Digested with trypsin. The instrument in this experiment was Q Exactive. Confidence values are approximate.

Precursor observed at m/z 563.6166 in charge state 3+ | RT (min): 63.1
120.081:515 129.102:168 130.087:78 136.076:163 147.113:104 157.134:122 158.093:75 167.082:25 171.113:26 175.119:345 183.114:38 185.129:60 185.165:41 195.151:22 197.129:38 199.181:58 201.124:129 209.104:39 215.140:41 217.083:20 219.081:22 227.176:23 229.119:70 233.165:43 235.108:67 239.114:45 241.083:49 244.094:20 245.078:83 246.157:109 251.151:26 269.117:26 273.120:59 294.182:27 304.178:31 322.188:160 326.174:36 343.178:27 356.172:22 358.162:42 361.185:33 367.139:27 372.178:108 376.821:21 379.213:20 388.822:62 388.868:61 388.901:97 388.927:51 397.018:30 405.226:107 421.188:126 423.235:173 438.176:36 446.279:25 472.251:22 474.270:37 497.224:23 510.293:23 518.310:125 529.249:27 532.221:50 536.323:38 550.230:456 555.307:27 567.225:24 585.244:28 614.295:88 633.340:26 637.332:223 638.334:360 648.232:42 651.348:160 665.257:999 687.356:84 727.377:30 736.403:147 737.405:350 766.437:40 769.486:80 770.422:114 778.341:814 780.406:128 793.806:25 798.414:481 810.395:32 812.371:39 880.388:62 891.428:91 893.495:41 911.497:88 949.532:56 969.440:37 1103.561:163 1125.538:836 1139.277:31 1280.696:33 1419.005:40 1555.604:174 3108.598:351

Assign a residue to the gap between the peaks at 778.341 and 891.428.
gap=113.087; residue=leucine or isoleucine (L/I); residue mass=113.084

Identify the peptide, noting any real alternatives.
* AIHTLN[+0.9840]FILDEMDR [very high, 99%]

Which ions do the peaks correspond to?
{"120.081": "Imm-F", "157.134": "a2", "158.093": "y1-NH3", "175.119": "y1", "185.129": "b2", "197.129": "TL-H2O internal", "199.181": "IL-CO internal", "201.124": "LN[+0.9840]-CO internal", "215.140": "TL internal", "217.083": "DE-CO internal", "227.176": "IL internal", "229.119": "LN[+0.9840] internal", "239.114": "HT internal", "245.078": "DE internal", "251.151": "IH internal", "273.120": "y2-NH3", "304.178": "b3-H2O", "322.188": "b3", "326.174": "b6²⁺", "358.162": "LDE internal", "405.226": "b4-H2O", "421.188": "y3", "423.235": "b4", "518.310": "b5-H2O", "532.221": "y4-H2O", "536.323": "b5", "550.230": "y4", "633.340": "b6-H2O", "648.232": "y5-NH3", "651.348": "b6", "665.257": "y5", "770.422": "a7", "778.341": "y6", "780.406": "b7-H2O", "798.414": "b7", "891.428": "y7", "893.495": "b8-H2O", "911.497": "b8"}

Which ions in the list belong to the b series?
b2, b3, b4, b5, b6, b7 and b8.